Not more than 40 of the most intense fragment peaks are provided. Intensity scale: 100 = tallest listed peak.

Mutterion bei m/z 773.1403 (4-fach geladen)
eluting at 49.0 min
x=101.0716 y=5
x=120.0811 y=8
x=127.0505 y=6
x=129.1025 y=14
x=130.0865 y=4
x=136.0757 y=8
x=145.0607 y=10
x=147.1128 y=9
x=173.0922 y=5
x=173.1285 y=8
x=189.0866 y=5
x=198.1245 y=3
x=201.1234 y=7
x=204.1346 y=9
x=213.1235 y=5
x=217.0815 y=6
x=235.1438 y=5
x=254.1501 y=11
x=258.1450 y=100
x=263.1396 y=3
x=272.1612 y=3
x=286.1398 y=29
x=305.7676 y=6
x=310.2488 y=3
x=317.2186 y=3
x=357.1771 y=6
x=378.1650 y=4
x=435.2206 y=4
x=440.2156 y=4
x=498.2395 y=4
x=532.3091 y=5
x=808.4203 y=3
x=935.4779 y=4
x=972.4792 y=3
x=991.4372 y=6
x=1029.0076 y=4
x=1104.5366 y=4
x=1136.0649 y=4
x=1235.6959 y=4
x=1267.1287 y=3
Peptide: [+57.0215]-DLATVYVDVLKDSGRDYVSQFEGSALGK - 30% / D[+57.0215]LATVYVDVLKDSGRDYVSQFEGSALGK - 10%
Observed mass: 3088.532 Da
Assigned peaks under the best match:
101.0716 imm Q
120.0811 imm F
129.1025 y1-H2O
130.0865 y1-NH3
136.0757 imm Y
145.0607 a1
147.1128 y1
173.0922 internal AT
173.1285 internal TV-CO
201.1234 internal TV
204.1346 y2
235.1438 internal VY-CO
254.1501 internal ATV-H2O
258.1450 a2
263.1396 internal VY
272.1612 internal ATV
286.1398 b2
317.2186 y3
357.1771 b3
378.1650 internal YVD
435.2206 internal ATVY
440.2156 b4-H2O
532.3091 y6
808.4203 y8
935.4779 y26 3+
972.4792 y18 2+
1136.0649 y21 2+
1267.1287 y23 2+

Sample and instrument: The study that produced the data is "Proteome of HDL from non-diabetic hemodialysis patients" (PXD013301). Source species: Homo sapiens. The sample: material: HDL from plasma; clinical group: healthy control (potential kidney donor). Cleavage enzyme: trypsin. Tandem mass spectra were obtained on Q Exactive.